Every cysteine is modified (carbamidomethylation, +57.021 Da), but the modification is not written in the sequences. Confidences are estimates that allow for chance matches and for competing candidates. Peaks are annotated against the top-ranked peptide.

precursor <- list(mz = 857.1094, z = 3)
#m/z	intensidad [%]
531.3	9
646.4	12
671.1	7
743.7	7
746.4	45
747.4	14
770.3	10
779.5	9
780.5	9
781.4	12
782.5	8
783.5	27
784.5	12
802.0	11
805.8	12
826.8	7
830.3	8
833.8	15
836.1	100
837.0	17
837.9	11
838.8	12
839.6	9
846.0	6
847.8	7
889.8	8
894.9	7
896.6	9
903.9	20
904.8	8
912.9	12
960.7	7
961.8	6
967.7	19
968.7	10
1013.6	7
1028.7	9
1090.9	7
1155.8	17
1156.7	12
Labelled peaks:
- y(5), 531.3
- y(6) +D, 646.4
- y(7) +H, 783.5
- y(8) +L, 896.6
- y(9) +A, 967.7
- y(20)++, 1090.9
- b(9), 1013.6
- b(12)++ +PET, 671.1
- b(14)++ +YV, 802.0
- b(13)-H2O++, 743.7
- y(7) isotope, 784.5
- y(9) isotope, 968.7
Potential peptides: {"M(ox)LESGIRPLPETYVALHDATSPR": "very likely"}
Molecular formula: C112H181N31O36S; Error: +2.2 ppm; Intensity explained: 25%; Bonds covered: 8 of 22; Protein's organism: Trypanosoma brucei

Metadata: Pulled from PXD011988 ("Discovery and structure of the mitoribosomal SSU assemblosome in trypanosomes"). Sample from Trypanosoma brucei brucei TREU927. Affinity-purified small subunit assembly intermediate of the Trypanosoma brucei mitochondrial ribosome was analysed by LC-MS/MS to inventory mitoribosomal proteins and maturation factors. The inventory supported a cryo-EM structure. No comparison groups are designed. Reduction (TCEP), alkylation (iodoacetamide), Lys-C and trypsin digestion, Sep-Pak tC18 cleanup; LC-MS/MS on LTQ Orbitrap Elite, 120,000 resolution MS1, ion trap fragmentation. Sample details: strain: TREU927; material: affinity-purified mitoribosomal small subunit assembly intermediate. Protease for the digest: trypsin. Run on LTQ Orbitrap Elite. MS2 resolution: low (0.5 m/z tolerance).